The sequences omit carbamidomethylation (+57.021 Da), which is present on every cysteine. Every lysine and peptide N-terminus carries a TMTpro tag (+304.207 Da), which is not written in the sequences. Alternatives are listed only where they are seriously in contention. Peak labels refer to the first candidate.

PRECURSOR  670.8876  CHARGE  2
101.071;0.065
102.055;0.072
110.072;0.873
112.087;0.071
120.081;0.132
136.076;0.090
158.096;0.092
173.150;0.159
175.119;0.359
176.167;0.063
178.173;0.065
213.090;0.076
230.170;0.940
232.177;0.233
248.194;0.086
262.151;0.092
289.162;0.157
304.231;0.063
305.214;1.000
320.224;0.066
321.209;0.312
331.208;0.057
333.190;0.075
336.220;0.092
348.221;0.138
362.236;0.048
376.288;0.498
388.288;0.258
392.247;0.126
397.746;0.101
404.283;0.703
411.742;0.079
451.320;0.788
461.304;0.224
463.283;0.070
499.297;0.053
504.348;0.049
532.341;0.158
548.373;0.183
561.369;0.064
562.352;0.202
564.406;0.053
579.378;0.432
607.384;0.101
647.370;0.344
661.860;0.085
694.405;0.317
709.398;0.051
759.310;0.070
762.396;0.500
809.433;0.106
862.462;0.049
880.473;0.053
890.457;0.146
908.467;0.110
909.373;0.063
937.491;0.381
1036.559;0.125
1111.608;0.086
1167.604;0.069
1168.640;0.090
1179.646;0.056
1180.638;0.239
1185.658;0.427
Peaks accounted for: [(451.320, "y1"), (579.378, "y2"), (694.405, "y3"), (809.433, "y4"), (880.473, "y5"), (937.491, "y6"), (404.283, "b1"), (461.304, "b2"), (532.341, "b3"), (647.370, "b4"), (762.396, "b5"), (890.457, "b6"), (561.369, "y2-H2O"), (562.352, "y2-NH3"), (862.462, "y5-H2O"), (376.288, "a1"), (504.348, "a3"), (101.071, "Q immonium"), (305.214, "cleaved tag")]
Interpretation: VGADDQK
Certainty: 0.99
Elemental formula: C45[13C]14H99N11[15N]4O19
Monoisotopic mass: 1339.7593 Da
Precursor mass error: +1.0 ppm
Share of listed intensity explained: 47%
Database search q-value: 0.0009
From protein: Diphthine methyl ester synthase (DPH5, Q9H2P9)
Measured neutral mass: 1339.761 Da

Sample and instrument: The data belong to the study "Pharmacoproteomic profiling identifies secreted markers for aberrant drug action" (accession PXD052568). Sample: Homo sapiens. Experimental condition: strain: HepaRG. The protein sample was treated with trypsin for digestion.